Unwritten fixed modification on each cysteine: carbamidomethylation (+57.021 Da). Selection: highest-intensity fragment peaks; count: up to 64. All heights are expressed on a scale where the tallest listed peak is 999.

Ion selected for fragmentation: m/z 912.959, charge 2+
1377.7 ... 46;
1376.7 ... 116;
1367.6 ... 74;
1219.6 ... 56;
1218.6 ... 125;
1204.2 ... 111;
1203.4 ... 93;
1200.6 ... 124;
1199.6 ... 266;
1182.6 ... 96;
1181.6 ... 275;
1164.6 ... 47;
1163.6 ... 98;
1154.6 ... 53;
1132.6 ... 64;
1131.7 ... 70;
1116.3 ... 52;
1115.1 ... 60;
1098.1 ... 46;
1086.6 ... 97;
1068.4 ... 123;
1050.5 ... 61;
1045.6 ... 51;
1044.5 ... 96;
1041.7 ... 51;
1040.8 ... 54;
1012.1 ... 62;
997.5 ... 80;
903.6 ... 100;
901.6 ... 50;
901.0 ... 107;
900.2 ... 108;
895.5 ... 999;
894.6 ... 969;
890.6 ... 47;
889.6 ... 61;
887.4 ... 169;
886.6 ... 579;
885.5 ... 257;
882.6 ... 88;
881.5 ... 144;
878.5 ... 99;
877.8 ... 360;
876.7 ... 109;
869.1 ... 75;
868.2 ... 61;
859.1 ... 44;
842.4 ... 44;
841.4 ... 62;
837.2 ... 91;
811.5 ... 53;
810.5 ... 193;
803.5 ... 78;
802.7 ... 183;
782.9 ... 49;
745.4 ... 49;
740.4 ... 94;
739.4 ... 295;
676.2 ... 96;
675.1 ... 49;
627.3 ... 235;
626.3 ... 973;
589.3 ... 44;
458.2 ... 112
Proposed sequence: FGLMGTSSYAALPAPWR
Estimated probability: 99%
Modifications: none
Formula: C85H125N21O22S
Explained intensity: 39%
Backbone bonds with an ion: 9 of 16
From protein: 4-alpha-glucanotransferase (CHLRE_02g095126v5, A0A2K3E1T5)
Location: 710-726
Assignments:
1377.7 ... 46 = y(13) iso1;
1376.7 ... 116 = y(13);
1367.6 ... 74 = b(14);
1219.6 ... 56 = y(11) iso1;
1218.6 ... 125 = y(11);
1204.2 ... 111 = ?;
1203.4 ... 93 = ?;
1200.6 ... 124 = ?;
1199.6 ... 266 = b(12);
1182.6 ... 96 = b(12)-H2O iso1;
1181.6 ... 275 = b(12)-H2O;
1164.6 ... 47 = ?;
1163.6 ... 98 = ?;
1154.6 ... 53 = ?;
1132.6 ... 64 = ?;
1131.7 ... 70 = y(10);
1116.3 ... 52 = ?;
1115.1 ... 60 = ?;
1098.1 ... 46 = ?;
1086.6 ... 97 = b(11);
1068.4 ... 123 = b(11)-H2O;
1050.5 ... 61 = ?;
1045.6 ... 51 = y(9) iso1;
1044.5 ... 96 = y(9);
1041.7 ... 51 = ?;
1040.8 ... 54 = ?;
1012.1 ... 62 = ?;
997.5 ... 80 = b(10)-H2O;
903.6 ... 100 = ?;
901.6 ... 50 = ?;
901.0 ... 107 = ?;
900.2 ... 108 = ?;
895.5 ... 999 = ?;
894.6 ... 969 = ?;
890.6 ... 47 = ?;
889.6 ... 61 = ?;
887.4 ... 169 = ?;
886.6 ... 579 = ?;
885.5 ... 257 = ?;
882.6 ... 88 = y(8) iso1;
881.5 ... 144 = y(8);
878.5 ... 99 = ?;
877.8 ... 360 = ?;
876.7 ... 109 = ?;
869.1 ... 75 = ?;
868.2 ... 61 = ?;
859.1 ... 44 = ?;
842.4 ... 44 = ?;
841.4 ... 62 = ?;
837.2 ... 91 = ?;
811.5 ... 53 = y(7) iso1;
810.5 ... 193 = y(7);
803.5 ... 78 = ?;
802.7 ... 183 = ?;
782.9 ... 49 = ?;
745.4 ... 49 = ?;
740.4 ... 94 = y(6) iso1;
739.4 ... 295 = y(6);
676.2 ... 96 = ?;
675.1 ... 49 = ?;
627.3 ... 235 = y(5) iso1;
626.3 ... 973 = y(5);
589.3 ... 44 = b(6)-H2O;
458.2 ... 112 = y(3)

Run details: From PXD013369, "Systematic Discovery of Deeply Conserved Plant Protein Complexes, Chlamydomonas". The sample analysed here came from Chlamydomonas reinhardtii. Conditions of this sample: run type: fraction series; strain: UTEX 2337 (cell wall-less); material: whole cells; extract: nuclear extract (CelLytic PN kit); method: size exclusion fractionation (BioSep-SEC-s4000), Orbitrap Fusion; fraction: 14. Protease for the digest: trypsin. Fragments were measured at unit resolution, so match them within 0.5 m/z.